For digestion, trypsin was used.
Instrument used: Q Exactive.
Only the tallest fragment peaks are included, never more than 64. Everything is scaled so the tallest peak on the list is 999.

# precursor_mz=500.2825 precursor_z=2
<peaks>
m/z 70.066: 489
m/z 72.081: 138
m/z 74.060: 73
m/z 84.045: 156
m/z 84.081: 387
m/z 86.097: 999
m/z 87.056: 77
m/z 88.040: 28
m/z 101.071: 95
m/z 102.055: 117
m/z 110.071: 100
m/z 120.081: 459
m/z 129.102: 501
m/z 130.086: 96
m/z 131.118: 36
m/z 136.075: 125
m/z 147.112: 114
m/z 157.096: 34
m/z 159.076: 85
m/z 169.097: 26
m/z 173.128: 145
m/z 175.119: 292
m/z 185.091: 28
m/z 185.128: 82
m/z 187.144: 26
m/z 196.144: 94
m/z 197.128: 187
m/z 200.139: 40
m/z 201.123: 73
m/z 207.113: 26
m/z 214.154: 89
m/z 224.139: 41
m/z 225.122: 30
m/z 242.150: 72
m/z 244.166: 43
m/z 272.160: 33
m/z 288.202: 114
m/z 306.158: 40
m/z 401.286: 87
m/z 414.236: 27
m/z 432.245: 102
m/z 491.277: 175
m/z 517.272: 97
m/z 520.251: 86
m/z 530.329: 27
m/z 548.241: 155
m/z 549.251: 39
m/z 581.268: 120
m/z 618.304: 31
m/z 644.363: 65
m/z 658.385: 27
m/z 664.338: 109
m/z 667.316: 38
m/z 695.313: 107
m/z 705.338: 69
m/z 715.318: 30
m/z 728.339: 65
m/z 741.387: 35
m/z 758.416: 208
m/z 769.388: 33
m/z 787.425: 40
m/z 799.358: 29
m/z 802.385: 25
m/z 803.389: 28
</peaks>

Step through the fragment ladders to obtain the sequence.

Precursor neutral mass is 998.550 Da (m/z 500.2825, charge state 2+).

y ions: C-terminus first, starting mass water plus a proton (19.018):
y1 175.119: +156.101 = R
y2 288.202: +113.083 = L/I
y3 401.286: +113.084 = L/I
y4 530.329: +129.043 = E
y6 758.416: +228.087 = a gap consistent with M + P, or N + N
Subtract the last y ion from the whole peptide (MH+): 241.14 = a gap consistent with L/I + Q

Result: {241.14}{228.087}ELLR, incomplete where a mass is shown. L stands for leucine or isoleucine, which have the same mass.

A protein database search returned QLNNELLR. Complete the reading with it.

241.14 = QL (calculated 241.143)
228.087 = NN (calculated 228.086)
Whole peptide: calculated 998.551 Da, measured 998.550.

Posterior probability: 99%
Fragment annotation: 84.045 -> immonium E-H2O; 86.097 -> immonium L/I; 87.056 -> immonium N; 101.071 -> a1; 102.055 -> immonium E; 175.119 -> y1; 214.154 -> a2; 224.139 -> b2-H2O; 225.122 -> b2-NH3; 242.150 -> b2; 288.202 -> y2; 401.286 -> y3; 491.277 -> prec-H2O++; 530.329 -> y4; 581.268 -> b5-H2O; 741.387 -> y6-NH3; 758.416 -> y6